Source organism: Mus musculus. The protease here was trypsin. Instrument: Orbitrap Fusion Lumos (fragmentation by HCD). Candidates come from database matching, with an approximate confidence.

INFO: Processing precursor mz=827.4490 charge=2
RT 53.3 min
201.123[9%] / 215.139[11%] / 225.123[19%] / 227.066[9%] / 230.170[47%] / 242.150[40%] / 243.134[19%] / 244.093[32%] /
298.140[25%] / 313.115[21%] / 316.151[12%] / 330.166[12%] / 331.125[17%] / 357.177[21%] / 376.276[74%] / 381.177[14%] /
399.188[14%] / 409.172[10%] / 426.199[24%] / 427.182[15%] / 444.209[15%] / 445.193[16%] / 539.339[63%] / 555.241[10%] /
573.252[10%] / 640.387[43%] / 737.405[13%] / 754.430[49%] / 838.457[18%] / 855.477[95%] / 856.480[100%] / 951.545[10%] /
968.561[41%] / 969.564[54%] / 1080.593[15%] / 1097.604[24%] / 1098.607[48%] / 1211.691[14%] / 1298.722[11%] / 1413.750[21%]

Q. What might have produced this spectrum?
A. IQDSLEITNTYK[TMT6plex]
Confidence in the match: 0.99

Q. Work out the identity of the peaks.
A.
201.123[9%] [SL internal] / 215.139[11%] [IT internal] / 225.123[19%] [b2-17] / 227.066[9%] [unknown] / 230.170[47%] [cleaved tag] / 242.150[40%] [b2] / 243.134[19%] [LE internal] / 244.093[32%] [QD internal] /
298.140[25%] [DSL-18 internal] / 313.115[21%] [QDS-18 internal] / 316.151[12%] [DSL internal] / 330.166[12%] [SLE internal] / 331.125[17%] [QDS internal] / 357.177[21%] [b3] / 376.276[74%] [y1] / 381.177[14%] [unknown] /
399.188[14%] [unknown] / 409.172[10%] [unknown] / 426.199[24%] [b4-18] / 427.182[15%] [b4-17] / 444.209[15%] [b4] / 445.193[16%] [DSLE internal] / 539.339[63%] [y2] / 555.241[10%] [unknown] /
573.252[10%] [unknown] / 640.387[43%] [y3] / 737.405[13%] [y4-17] / 754.430[49%] [y4] / 838.457[18%] [y5-17] / 855.477[95%] [y5] / 856.480[100%] [y5 M+1] / 951.545[10%] [unknown] /
968.561[41%] [y6] / 969.564[54%] [unknown] / 1080.593[15%] [unknown] / 1097.604[24%] [y7] / 1098.607[48%] [unknown] / 1211.691[14%] [unknown] / 1298.722[11%] [unknown] / 1413.750[21%] [unknown]

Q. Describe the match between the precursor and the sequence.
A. A theoretical m/z of 827.4485 puts the error at +0.6 ppm.

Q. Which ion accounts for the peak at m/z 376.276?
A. That peak, m/z 376.276, is y1: the last residue (K), charge 1+.

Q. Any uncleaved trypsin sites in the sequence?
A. No missed sites.